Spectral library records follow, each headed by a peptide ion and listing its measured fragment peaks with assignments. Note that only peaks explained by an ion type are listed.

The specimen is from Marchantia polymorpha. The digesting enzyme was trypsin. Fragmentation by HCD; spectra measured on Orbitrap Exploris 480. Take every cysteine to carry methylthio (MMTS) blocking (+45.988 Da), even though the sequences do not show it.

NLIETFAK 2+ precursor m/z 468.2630
> {120.08, 2573} F immonium
> {129.10, 1685} y1-H2O
> {130.09, 790} y1-NH3
> {147.11, 1957} y1
> {199.18, 1226} int(LI-CO)
> {200.14, 10000} a2
> {201.12, 654} y2-NH3
> {211.11, 157} b2-NH3
> {213.09, 336} int(ET-H2O)
> {215.14, 573} int(IE-CO)
> {218.15, 1748} y2
> {221.13, 465} int(TF-CO)
> {227.17, 176} int(LI)
> {228.13, 1835} b2
> {231.10, 183} int(ET)
> {243.13, 1054} int(IE)
> {249.12, 499} int(TF)
> {320.16, 298} int(TFA)
> {326.17, 529} int(IET-H2O)
> {341.22, 471} b3
> {344.18, 900} int(IET)
> {360.15, 706} int(ETF-H2O)
> {365.22, 1616} y3
> {378.17, 374} int(ETF)
> {448.26, 144} y4-H2O
> {449.20, 408} int(ETFA)
> {466.27, 2192} y4
> {577.30, 1250} y5-H2O
> {595.31, 3936} y5
> {690.38, 183} y6-H2O
> {708.39, 4329} y6
> {718.38, 129} b6
> {821.48, 287} y7
Certainty: near certain, 99%

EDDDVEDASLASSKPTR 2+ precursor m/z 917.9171
> {175.12, 866} y1
> {187.11, 453} int(DV-CO)
> {201.12, 211} int(SL)
> {215.10, 290} int(DV)
> {217.08, 378} a2
> {227.07, 612} b2-H2O
> {229.12, 768} int(VE)
> {231.06, 629} int(DD)
> {245.08, 634} b2
> {274.10, 197} int(DAS)
> {316.11, 218} int(EDA)
> {330.13, 245} int(DDV)
> {342.09, 1901} b3-H2O
> {344.14, 629} int(DVE)
> {346.09, 1163} int(DDD)
> {356.19, 339} y3-NH3
> {360.10, 419} b3
> {373.22, 4404} y3
> {445.16, 435} int(DDDV)
> {457.12, 4177} b4-H2O
> {459.17, 420} int(DDVE)
> {475.13, 3547} b4
> {501.31, 1173} y4
> {509.29, 593} y10^2+
> {546.20, 1741} a5
> {556.19, 1390} b5-H2O
> {566.80, 336} y11^2+
> {571.32, 172} y5-NH3
> {574.20, 1633} b5
> {588.34, 1230} y5
> {622.32, 381} y12-H2O^2+
> {631.32, 635} y12^2+
> {671.85, 178} y13-H2O^2+
> {675.38, 3835} y6
> {680.86, 770} y13^2+
> {685.23, 479} b6-H2O
> {703.24, 333} b6
> {728.41, 173} y7-H2O
> {729.39, 293} y7-NH3
> {738.37, 488} y14^2+
> {746.41, 5732} y7
> {795.88, 811} y15^2+
> {800.26, 497} b7-H2O
> {818.27, 534} b7
> {853.40, 293} y16^2+
> {859.50, 3459} y8
> {871.30, 446} b8-H2O
> {889.31, 442} b8
> {908.91, 1830} precursor-H2O^2+
> {928.52, 247} y9-H2O
> {946.53, 6030} y9
> {958.32, 780} b9-H2O
> {976.33, 326} b9
> {1017.57, 5522} y10
> {1114.59, 399} y11-H2O
> {1115.57, 423} y11-NH3
> {1132.59, 7241} y11
> {1160.47, 184} b11
> {1243.63, 1204} y12-H2O
> {1261.64, 10000} y12
> {1360.70, 1522} y13
> {1475.74, 567} y14
> {1590.76, 293} y15
Certainty: near certain, 99%

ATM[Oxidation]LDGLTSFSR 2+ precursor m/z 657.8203
> {120.08, 3203} F immonium
> {145.10, 1075} a2
> {155.08, 1254} b2-H2O
> {173.09, 1152} b2
> {175.12, 2273} y1
> {256.13, 1025} b3-CH4SO
> {262.15, 427} y2
> {302.12, 1251} b3-H2O
> {320.13, 1584} b3
> {376.15, 662} int(M[Oxidation]LD)
> {409.22, 732} y3
> {496.25, 1780} y4
> {597.30, 4185} y5
> {625.82, 688} precursor-CH4SO^2+
> {626.32, 727} precursor-CH4SO^2+ iso1
> {710.38, 1042} y6
> {767.40, 8887} y7
> {864.42, 806} y8-H2O
> {882.43, 10000} y8
> {995.51, 7764} y9
> {1078.55, 1519} y10-CH4SO
> {1142.55, 824} y10
Certainty: near certain, 99%

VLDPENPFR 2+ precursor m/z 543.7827
> {120.08, 192} F immonium
> {158.09, 100} y1-NH3
> {175.12, 631} y1
> {185.09, 242} int(DP-CO)
> {185.16, 4841} a2
> {199.11, 414} int(PE-CO)
> {201.12, 367} int(LD-CO)
> {213.09, 197} int(DP)
> {213.16, 1586} b2
> {227.10, 498} int(PE)
> {229.12, 333} int(LD)
> {328.19, 632} b3
> {341.15, 349} int(PEN)
> {342.13, 128} int(DPE)
> {371.19, 107} y6-H2O^2+
> {380.19, 1742} y6^2+
> {402.21, 481} y3-NH3
> {419.24, 1063} y3
> {437.71, 134} y7^2+
> {456.17, 116} int(DPEN)
> {516.26, 312} y4-NH3
> {533.28, 1984} y4
> {644.31, 156} y5-H2O
> {662.32, 983} y5
> {742.35, 408} y6-NH3
> {759.38, 10000} y6
> {856.39, 142} y7-H2O
> {857.38, 219} y7-NH3
> {874.40, 2944} y7
> {987.49, 597} y8
Certainty: near certain, 99%